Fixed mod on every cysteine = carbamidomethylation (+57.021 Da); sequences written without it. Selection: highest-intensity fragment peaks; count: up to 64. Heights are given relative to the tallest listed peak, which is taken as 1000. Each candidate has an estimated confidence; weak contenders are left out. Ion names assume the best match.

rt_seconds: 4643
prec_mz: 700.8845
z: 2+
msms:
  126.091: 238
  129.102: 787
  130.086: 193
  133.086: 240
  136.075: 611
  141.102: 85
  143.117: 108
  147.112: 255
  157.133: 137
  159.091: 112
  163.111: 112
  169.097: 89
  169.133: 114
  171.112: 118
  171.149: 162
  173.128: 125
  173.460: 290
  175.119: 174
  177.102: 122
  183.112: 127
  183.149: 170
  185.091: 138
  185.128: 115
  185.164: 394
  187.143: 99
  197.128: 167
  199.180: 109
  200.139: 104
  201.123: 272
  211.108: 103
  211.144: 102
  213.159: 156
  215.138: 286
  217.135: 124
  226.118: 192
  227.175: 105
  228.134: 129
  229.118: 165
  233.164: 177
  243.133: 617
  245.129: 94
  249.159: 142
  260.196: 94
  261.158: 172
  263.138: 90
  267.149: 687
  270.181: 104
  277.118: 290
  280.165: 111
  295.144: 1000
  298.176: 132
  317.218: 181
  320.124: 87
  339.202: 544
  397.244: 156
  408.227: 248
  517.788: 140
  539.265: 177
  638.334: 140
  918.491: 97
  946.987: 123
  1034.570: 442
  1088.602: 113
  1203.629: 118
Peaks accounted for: y1 = 147.112, y2 = 261.158, y4 = 539.265, y5 = 638.334, y9 = 1034.570, y9++ = 517.788, b2 = 211.108, y1-H2O = 129.102, y1-NH3 = 130.086, a2 = 183.112
Putative peptide: [Gln->pyro-Glu]-QVGVPSIVVFMNK [0.90]
Modified residues: cyclisation to pyroglutamate on the N-terminus | Monoisotopic mass: 1399.7534 Da | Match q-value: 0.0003 | Precursor neutral mass: 1399.754 Da | Residues whose order the peaks leave open: Q1-V2, G3-V4, P5-V8, F10-M11

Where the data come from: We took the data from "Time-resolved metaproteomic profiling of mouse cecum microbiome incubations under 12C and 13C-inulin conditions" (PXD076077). Protease: trypsin. Tandem mass spectra were obtained on Orbitrap Fusion by means of HCD fragmentation.